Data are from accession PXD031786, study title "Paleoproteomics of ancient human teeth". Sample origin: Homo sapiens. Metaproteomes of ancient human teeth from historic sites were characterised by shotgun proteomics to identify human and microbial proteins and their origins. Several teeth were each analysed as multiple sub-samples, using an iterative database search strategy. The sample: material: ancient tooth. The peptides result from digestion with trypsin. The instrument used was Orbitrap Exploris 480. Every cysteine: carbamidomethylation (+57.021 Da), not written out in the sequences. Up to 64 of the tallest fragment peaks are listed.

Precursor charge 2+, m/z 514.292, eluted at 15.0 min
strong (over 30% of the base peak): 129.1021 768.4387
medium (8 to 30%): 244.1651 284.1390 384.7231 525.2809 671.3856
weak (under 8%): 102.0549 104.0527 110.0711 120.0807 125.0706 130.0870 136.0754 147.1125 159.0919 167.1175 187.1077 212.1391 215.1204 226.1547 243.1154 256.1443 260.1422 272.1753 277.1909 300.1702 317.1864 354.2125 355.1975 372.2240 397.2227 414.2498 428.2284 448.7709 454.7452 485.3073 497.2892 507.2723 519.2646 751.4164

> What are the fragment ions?
y1 +K 147.1125; y2 +P 244.1651; y3 +Q 372.2240; y4 +I 485.3073; y5 +W 671.3856; y6 +P 768.4387; y6(2+) 384.7231; y7(2+) +K 448.7709; b2 +MK 260.1422; y1-18 129.1021; y1-17 130.0870; y2-18 226.1547; y3-18 354.2125; y3-17 355.1975; y6-17 751.4164; b2-17 243.1154; internal PW-28 256.1443; internal WI-28 272.1753; internal PW 284.1390; internal WI 300.1702; internal PWI 397.2227; internal WIQ 428.2284; internal PWIQ 525.2809; Imm-M 104.0527; Imm-W 159.0919

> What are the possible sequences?
MKPWIQPK
Estimated confidence: 99%
Next best: none found

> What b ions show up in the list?
b2.

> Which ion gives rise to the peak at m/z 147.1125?
The peak at m/z 147.1125 is y1: the last residue (K), charge 1+.